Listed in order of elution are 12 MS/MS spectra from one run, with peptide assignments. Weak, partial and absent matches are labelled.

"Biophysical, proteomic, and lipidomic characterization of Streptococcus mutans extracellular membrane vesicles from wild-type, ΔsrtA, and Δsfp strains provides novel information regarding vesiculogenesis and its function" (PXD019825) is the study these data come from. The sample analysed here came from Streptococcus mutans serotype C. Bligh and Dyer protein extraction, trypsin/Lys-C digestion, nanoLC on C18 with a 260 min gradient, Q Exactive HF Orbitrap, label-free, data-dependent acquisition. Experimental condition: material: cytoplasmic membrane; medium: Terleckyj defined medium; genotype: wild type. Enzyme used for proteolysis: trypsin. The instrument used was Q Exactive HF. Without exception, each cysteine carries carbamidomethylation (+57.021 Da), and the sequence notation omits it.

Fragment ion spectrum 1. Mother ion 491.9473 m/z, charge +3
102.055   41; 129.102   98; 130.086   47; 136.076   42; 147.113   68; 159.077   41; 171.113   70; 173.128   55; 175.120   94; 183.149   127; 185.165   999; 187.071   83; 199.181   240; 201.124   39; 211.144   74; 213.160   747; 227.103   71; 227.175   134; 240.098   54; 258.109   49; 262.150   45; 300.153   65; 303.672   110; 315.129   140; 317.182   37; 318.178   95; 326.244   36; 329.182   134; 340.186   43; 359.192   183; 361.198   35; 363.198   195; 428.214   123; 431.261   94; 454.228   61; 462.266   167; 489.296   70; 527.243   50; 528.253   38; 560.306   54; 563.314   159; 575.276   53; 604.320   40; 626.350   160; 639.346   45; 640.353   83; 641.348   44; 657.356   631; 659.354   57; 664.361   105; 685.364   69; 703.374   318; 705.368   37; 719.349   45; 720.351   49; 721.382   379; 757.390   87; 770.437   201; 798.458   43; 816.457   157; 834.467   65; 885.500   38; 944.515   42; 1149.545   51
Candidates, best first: no confident match

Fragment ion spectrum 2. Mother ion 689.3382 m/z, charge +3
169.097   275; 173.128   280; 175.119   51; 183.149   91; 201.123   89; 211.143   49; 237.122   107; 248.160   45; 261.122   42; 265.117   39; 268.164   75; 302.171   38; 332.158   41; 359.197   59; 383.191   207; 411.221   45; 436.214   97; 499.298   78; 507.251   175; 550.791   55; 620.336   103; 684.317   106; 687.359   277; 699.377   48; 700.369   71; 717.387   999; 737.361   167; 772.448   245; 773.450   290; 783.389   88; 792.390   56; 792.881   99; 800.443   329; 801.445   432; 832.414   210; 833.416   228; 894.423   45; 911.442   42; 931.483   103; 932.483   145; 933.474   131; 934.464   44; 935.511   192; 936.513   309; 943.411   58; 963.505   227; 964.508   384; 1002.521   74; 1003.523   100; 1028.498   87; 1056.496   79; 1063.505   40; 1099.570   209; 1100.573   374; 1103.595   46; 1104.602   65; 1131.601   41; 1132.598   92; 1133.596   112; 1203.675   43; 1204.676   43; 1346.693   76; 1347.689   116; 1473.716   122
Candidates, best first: unidentified

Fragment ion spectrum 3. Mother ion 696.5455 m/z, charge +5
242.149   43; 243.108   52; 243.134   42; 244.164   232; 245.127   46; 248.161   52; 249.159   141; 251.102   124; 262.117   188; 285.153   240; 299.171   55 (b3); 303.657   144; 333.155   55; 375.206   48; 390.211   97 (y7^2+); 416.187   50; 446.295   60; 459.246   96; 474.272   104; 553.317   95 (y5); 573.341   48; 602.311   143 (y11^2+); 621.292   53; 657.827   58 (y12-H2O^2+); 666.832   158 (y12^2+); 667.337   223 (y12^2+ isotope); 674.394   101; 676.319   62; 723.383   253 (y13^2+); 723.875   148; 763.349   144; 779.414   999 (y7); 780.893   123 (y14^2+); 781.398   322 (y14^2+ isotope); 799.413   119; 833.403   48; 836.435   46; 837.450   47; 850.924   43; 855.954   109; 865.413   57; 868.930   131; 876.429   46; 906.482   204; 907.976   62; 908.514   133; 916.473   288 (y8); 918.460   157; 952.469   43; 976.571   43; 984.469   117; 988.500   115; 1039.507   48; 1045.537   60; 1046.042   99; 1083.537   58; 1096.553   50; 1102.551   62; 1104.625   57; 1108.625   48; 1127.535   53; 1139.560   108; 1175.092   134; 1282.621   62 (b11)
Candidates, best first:
1) AQVSYLSYDRVPFFNQDLETSVHPEVAHAR as its M+3 isotope	about even, 45%
2) AQVSYLSYDRVPFFN(+0.98)QDLETSVHPEVAHAR as its M+2 isotope	less likely, 30%
3) AQVSYLSYDRVPFFNQ(+0.98)DLETSVHPEVAHAR as its M+2 isotope	less likely, 10%
Taxon: Streptococcus mutans

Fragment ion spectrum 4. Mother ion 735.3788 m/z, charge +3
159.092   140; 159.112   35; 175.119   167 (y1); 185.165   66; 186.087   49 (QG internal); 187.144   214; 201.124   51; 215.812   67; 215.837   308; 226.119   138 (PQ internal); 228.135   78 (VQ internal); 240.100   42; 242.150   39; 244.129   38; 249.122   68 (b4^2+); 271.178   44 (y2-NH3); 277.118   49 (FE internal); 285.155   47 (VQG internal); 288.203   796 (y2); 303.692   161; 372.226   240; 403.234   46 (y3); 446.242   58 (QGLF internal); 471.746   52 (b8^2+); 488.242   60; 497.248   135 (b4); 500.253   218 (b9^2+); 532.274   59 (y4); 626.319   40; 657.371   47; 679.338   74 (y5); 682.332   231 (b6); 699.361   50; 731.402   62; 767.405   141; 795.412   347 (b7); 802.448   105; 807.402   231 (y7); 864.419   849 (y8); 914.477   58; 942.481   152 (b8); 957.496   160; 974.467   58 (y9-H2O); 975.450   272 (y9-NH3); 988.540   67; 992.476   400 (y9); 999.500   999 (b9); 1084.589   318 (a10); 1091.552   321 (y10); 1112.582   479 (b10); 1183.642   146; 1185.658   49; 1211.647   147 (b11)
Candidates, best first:
1) RPQDQGLFGIVQGAGFEDLR as its M+1 isotope	almost certain, 99%
Monoisotopic mass: 2202.1182 Da
Taxon: Streptococcus mutans

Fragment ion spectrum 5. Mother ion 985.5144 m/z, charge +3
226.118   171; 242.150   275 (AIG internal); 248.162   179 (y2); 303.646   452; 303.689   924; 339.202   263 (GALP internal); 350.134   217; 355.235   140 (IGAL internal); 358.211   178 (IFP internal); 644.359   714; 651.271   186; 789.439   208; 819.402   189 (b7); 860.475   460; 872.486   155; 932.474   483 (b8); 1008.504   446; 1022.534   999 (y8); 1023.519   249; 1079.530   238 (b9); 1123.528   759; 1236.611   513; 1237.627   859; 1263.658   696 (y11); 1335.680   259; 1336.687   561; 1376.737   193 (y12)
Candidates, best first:
1) FKDEEAVIFPQTTAIGALPYYITHTK as its M+1 isotope	highly likely, 85%
Monoisotopic mass: 2952.5273 Da
Taxon: Streptococcus mutans

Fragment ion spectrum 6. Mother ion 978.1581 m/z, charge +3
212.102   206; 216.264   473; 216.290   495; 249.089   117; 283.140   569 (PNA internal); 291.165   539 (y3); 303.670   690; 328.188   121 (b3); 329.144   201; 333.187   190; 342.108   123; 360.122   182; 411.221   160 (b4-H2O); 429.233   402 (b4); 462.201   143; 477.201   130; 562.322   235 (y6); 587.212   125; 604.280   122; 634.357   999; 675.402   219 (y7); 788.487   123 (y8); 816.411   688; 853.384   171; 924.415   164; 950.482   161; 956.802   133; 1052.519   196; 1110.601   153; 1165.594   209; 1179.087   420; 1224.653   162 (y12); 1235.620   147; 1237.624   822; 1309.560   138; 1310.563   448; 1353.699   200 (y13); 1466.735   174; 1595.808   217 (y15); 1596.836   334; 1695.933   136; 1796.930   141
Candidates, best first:
1) VVETMPNAM(+15.99)FTVELENGHQILATVSGK as its M+1 isotope	about even, 50%
2) VVETM(+15.99)PN(+0.98)AMFTVELENGHQILATVSGK	less likely, 20%
3) VVETM(+15.99)PNAMFTVELENGHQILATVSGK as its M+1 isotope	less likely, 10%
4) VVETM(+15.99)PNAMFTVELEN(+0.98)GHQILATVSGK	less likely, 10%
Taxon: Streptococcus mutans

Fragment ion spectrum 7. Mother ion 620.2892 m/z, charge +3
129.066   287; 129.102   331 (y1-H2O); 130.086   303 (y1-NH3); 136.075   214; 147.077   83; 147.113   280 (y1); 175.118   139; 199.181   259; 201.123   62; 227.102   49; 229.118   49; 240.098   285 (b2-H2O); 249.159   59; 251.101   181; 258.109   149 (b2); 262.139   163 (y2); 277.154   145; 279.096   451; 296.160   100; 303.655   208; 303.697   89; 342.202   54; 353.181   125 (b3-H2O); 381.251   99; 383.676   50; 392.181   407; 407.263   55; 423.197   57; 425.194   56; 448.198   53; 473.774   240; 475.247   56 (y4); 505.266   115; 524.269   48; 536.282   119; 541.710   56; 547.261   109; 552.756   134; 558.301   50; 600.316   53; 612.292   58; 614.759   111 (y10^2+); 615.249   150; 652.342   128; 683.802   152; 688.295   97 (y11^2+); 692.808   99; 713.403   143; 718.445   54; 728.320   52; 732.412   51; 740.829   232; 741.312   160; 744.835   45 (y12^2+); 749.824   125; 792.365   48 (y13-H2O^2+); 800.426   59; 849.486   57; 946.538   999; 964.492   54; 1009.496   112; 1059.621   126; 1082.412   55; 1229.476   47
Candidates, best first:
1) EQLIFPEINFDNVDK with a calcium ion in place of two protons (+37.947 Da) (unlocalised)	highly likely, 90%
Taxon: Streptococcus mutans

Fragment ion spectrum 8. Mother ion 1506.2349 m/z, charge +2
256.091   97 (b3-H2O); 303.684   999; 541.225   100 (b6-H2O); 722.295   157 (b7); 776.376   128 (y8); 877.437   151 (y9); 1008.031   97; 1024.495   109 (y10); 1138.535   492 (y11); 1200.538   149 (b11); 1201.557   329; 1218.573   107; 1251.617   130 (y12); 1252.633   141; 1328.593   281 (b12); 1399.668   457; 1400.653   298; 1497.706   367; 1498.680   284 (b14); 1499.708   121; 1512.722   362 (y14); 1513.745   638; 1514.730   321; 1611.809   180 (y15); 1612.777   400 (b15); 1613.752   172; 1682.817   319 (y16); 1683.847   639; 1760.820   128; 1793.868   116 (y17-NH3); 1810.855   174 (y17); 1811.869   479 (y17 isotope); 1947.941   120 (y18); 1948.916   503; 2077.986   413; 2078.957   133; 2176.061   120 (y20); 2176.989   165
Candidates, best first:
1) GSEIGDYIVEHQAVNFINFTGSTGIGER as its M+1 isotope	highly likely, 85%
2) GSEIGDYIVEHQ(+0.98)AVNFINFTGSTGIGER	less likely, 5%
Monoisotopic mass: 3009.4468 Da
Taxon: Streptococcus mutans

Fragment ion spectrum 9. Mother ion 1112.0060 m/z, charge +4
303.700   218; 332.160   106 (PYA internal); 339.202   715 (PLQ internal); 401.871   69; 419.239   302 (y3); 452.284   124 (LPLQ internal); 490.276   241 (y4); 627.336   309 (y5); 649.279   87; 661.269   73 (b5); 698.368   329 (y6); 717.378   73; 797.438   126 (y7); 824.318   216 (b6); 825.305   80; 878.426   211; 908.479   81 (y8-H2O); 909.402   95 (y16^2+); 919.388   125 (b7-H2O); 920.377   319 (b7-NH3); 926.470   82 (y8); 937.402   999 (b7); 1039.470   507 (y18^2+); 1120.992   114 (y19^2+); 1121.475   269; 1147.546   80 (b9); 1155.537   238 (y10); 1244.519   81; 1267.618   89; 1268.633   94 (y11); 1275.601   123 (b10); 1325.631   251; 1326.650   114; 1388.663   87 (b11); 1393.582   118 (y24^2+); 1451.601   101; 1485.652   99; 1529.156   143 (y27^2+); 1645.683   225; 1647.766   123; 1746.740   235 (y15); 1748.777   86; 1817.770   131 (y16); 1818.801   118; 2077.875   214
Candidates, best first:
1) CKEENYLPLQIGVDGQ(+0.98)LMDYPYATCCGLNDEVAHAFPR	about even, 60%
2) CKEENYLPLQIGVDGQLMDYPYATCCGLNDEVAHAFPR as its M+1 isotope	less likely, 30%
Taxon: Streptococcus mutans

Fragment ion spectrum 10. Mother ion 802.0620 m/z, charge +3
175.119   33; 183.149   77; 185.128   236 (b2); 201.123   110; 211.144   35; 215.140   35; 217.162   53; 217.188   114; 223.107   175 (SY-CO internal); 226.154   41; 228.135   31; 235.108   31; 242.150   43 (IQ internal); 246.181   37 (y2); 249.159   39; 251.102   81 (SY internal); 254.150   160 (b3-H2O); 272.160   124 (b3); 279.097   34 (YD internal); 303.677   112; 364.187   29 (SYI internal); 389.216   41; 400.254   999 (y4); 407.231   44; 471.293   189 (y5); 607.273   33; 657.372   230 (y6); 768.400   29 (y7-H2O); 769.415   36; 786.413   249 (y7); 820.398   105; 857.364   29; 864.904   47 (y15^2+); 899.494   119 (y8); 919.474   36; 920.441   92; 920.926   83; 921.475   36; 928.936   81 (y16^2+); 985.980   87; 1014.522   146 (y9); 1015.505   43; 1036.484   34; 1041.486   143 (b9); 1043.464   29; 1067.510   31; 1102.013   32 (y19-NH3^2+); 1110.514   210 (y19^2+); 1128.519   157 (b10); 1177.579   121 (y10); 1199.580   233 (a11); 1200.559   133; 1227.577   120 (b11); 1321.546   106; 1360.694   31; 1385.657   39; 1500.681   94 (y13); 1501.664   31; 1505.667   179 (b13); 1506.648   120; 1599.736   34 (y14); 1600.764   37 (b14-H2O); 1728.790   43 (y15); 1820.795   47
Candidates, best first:
1) LASYIQEVDSVYDIEWAPGVK plus a sodium ion in place of a proton (+21.982 Da), site not determined	highly likely, 90%
Taxon: Streptococcus mutans

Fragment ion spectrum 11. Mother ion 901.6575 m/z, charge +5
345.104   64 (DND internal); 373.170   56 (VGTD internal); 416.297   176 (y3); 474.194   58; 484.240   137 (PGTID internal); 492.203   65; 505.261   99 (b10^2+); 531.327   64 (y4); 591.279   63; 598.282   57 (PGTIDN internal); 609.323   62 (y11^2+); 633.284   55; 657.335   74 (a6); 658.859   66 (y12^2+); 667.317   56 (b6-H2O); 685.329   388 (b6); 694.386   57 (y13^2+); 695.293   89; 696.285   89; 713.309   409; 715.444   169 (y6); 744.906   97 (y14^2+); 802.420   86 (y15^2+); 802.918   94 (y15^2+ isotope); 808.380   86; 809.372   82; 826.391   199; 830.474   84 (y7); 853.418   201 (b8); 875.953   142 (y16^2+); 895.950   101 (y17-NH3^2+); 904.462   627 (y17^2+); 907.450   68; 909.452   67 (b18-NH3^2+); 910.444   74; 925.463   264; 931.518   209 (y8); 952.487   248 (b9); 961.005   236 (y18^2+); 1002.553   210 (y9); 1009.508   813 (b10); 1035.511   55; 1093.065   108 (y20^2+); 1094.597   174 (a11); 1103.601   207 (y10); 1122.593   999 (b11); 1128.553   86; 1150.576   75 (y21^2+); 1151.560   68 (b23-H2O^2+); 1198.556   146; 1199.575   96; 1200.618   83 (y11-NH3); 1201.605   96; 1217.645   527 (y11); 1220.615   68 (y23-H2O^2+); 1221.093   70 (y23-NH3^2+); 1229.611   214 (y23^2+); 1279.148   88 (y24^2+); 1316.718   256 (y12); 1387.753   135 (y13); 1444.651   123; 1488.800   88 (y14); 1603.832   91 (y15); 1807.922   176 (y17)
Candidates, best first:
1) LTEHGFPAVGLPGTIDNDIVGTDYTIGFDTAVNTATDALDKIR	highly likely, 90%
Monoisotopic mass: 4503.2446 Da

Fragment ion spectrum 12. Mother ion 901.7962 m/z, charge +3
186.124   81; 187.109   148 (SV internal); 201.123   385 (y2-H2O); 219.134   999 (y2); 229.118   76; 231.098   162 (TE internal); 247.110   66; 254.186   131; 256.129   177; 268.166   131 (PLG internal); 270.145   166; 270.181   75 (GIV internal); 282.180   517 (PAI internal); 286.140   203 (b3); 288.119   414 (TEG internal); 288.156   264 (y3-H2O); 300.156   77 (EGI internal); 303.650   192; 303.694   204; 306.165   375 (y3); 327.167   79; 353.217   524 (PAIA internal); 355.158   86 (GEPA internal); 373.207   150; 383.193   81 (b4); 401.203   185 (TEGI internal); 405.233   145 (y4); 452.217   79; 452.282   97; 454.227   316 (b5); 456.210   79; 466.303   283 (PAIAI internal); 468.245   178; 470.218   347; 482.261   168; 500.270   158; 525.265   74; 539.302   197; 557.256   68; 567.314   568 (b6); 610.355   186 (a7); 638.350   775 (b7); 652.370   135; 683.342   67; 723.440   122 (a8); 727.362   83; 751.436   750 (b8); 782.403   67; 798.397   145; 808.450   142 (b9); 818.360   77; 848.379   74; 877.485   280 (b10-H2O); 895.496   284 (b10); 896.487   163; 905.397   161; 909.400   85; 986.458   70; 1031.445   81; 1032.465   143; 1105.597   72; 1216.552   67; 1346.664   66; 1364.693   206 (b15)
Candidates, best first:
1) VGEPAIAIGSPLGSDYANSVTEGIVSSL	highly likely, 90%
Monoisotopic mass: 2702.3651 Da
Taxon: Streptococcus mutans